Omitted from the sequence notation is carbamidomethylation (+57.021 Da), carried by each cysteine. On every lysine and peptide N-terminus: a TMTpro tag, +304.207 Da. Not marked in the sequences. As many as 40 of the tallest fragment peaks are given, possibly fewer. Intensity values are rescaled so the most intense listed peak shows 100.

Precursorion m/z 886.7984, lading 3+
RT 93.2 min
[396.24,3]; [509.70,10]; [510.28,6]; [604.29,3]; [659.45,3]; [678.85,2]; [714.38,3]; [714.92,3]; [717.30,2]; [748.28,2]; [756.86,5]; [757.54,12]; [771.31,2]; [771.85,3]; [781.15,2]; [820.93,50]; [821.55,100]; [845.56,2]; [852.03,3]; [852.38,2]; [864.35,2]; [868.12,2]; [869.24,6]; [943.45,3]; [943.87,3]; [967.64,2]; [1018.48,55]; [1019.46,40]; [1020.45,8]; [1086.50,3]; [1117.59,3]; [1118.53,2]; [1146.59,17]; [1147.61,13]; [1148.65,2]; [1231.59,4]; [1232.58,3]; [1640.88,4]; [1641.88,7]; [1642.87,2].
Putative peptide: ALGLWDGEPLANVPGPYAETQR
Assignment confidence: 0.90
Competing matches: none
Formula: C114[13C]7H185N29[15N]2O36; Precursor mass error: -1.5 ppm; Intensity explained: 81%; Bonds covered: 9 of 21; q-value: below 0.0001; Protein match: OmpR/PhoB-type domain-containing protein (KY5_3514, A0A291QA76); Residues: 157-178; Species: Streptomyces formicae; Precursor neutral mass: 2657.373 Da; Stretches of unproven order: A1-L4, D6-G7, P9-A11, P14-G15, P16-Y17, A18-R22
Annotation: 509.70 is y9++; 604.29 is y5; 659.45 is b4; 714.38 is b11++; 756.86 is y14++; 820.93 is b13++; 821.55 is y15++; 845.56 is b5; 864.35 is y7; 1018.48 is y9; 1019.46 is y9 iso1; 1117.59 is y10; 1146.59 is b8; 1147.61 is b8 iso1; 1231.59 is y11; 1232.58 is y11 iso1; 1640.88 is b13; 1641.88 is y15; 1642.87 is y15 iso1

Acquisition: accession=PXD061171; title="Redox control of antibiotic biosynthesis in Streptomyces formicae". The sample was taken from Streptomyces formicae. Sample details: material: whole-cell biomass; medium: SFM agar; time: 5 days growth. The digesting enzyme was trypsin. Recorded with CID fragmentation (instrument: Orbitrap Eclipse). Expect fragment mass errors of up to 0.5 m/z.